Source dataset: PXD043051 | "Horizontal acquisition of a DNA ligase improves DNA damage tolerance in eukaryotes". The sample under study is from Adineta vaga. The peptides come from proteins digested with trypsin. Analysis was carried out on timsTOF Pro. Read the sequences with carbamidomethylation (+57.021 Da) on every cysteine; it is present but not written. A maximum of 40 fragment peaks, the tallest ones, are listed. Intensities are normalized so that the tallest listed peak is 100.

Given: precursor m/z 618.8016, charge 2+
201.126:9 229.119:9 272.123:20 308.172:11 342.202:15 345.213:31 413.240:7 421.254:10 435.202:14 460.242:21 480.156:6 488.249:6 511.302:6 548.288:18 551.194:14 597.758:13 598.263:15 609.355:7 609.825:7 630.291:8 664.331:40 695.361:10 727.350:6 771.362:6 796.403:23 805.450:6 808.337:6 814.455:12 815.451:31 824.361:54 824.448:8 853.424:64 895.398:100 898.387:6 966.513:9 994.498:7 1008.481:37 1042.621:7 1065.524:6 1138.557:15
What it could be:
* DIIACGFDPTK (high)
Modifications: only the fixed ones | Precursor mass error: +2.4 ppm | Explained intensity: 48% | Stretches of unproven order: D1-I2, P9-K11
Annotation:
201.126,a2
229.119,b2
342.202,b3
345.213,y3
413.240,b4
460.242,y4
480.156,int. CGFD
630.291,b6
664.331,y6
824.361,y7
895.398,y8
1008.481,y9